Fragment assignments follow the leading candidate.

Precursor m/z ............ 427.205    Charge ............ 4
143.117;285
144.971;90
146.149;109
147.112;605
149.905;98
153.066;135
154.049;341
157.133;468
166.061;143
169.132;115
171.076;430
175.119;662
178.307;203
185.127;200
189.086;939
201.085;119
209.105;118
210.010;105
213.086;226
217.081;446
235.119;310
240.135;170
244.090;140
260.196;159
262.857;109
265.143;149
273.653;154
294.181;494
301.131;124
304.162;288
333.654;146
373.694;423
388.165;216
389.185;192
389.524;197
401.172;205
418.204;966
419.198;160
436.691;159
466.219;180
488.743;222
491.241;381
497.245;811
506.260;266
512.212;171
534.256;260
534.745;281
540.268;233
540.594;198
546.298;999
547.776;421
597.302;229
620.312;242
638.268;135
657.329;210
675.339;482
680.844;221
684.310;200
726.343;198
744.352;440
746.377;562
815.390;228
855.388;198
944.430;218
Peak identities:
| m/z | ion |
|---|---|
| 175.119 | y1+ |
| 189.086 | a2+ |
| 201.085 | int(EA) |
| 217.081 | b2+ |
| 244.090 | int(NE) |
| 265.143 | y4-NH3++ |
| 273.653 | y4++ |
| 304.162 | y2+ |
| 373.694 | y6++ |
| 418.204 | y3+ |
| 488.743 | y8++ |
| 497.245 | y12+++ |
| 546.298 | y4+ |
| 657.329 | y5-H2O+ |
| 675.339 | y5+ |
| 680.844 | y11++ |
| 746.377 | y6+ |
What it could be: {"SEEN(deam)RITEAEKNER": 0.95}
Modified residues: deamidation on N4
Chemical formula: C67H112N22O30
Monoisotopic mass: 1704.7915 Da
Share of listed intensity explained: 42%
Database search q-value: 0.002
Neutral mass: 1704.791 Da

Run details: enzyme=trypsin. Measured on Orbitrap Fusion Lumos.